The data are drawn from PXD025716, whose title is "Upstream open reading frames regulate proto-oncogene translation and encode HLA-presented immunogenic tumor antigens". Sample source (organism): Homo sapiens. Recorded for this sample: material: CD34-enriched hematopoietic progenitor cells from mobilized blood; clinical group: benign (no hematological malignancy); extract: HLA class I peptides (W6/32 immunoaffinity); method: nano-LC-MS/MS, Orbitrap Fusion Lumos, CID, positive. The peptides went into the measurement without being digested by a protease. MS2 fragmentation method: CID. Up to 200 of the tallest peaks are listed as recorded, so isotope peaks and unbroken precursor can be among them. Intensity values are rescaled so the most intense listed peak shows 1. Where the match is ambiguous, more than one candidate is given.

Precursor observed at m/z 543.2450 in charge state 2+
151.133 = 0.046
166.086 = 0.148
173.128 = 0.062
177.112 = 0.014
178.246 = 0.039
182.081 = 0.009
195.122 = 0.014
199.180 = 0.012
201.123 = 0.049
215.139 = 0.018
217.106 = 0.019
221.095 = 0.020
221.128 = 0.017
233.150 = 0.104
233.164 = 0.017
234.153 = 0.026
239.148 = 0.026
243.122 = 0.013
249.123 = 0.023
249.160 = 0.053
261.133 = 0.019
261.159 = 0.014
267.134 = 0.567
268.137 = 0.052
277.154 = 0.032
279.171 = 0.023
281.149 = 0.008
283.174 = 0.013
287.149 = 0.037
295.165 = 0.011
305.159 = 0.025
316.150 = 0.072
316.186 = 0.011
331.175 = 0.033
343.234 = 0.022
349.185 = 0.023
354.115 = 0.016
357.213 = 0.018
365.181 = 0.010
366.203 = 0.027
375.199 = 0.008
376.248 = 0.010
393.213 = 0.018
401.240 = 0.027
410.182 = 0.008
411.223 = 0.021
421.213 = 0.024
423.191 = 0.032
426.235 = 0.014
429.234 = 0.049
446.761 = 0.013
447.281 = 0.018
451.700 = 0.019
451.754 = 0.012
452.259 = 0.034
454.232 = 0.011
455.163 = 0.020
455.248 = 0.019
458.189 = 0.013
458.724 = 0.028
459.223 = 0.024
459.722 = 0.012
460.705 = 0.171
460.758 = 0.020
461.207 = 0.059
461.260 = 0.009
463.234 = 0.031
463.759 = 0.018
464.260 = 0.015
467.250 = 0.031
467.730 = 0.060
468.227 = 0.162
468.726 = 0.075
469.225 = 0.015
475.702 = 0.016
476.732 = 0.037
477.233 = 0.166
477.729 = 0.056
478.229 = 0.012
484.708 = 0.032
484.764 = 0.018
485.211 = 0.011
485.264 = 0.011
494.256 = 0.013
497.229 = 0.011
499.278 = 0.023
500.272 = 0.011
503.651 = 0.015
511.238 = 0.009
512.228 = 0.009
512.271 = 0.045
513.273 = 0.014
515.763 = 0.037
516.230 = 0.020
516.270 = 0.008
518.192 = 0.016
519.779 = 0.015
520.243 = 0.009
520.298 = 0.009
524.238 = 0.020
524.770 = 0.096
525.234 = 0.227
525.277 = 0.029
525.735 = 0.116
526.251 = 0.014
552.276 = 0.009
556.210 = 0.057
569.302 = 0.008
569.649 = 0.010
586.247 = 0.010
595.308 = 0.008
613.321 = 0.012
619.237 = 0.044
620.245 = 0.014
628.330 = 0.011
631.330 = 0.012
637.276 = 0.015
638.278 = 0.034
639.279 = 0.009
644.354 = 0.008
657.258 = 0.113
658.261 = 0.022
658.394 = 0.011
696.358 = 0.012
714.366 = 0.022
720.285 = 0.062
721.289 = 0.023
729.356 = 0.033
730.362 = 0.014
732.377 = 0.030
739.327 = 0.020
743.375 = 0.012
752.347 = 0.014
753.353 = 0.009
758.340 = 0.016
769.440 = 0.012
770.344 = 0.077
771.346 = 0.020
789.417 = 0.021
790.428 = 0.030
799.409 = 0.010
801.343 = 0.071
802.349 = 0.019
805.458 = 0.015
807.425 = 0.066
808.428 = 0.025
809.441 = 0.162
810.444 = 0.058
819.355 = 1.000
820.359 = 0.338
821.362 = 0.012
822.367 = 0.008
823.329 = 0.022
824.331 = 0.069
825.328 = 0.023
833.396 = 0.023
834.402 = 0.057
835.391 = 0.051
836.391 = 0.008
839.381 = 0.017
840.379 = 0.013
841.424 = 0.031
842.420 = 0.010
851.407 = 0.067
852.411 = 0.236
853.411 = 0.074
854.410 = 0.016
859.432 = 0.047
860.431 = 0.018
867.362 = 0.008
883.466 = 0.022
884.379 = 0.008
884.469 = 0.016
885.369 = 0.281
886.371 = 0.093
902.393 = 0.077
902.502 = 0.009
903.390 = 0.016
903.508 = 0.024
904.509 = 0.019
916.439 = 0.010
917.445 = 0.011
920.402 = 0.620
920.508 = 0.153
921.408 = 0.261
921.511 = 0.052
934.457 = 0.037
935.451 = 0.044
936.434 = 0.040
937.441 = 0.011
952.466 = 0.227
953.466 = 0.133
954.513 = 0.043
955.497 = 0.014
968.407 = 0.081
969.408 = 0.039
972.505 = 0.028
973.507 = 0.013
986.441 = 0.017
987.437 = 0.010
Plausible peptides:
* MPSSDTTVTF [confident, 99%]
Calculated monoisotopic mass: 1084.4747 Da
Matched intensity: 36%
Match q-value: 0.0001
From protein: Mitogen-activated protein kinase kinase kinase 1 (MAP3K1, Q13233)
Neutral mass: 1084.475 Da
Order not fixed by the main ion series: M1-D5
What each peak is: 166.086 is y1, 249.123 is y2-H2O, 267.134 is y2, 268.137 is y2 M+1, 366.203 is y3, 467.250 is y4, 518.192 is b5, 619.237 is b6, 620.245 is b6 M+1, 720.285 is b7, 721.289 is b7 M+1, 752.347 is y7-H2O, 753.353 is y7-H2O M+1, 801.343 is b8-H2O, 802.349 is b8-H2O M+1, 819.355 is b8, 820.359 is b8 M+1, 821.362 is b8 M+2, 822.367 is b8 M+3, 839.381 is y8-H2O, 840.379 is y8-H2O M+1, 902.393 is b9-H2O, 903.390 is b9-H2O M+1, 920.402 is b9, 921.408 is b9 M+1, 936.434 is y9-H2O, 937.441 is y9-H2O M+1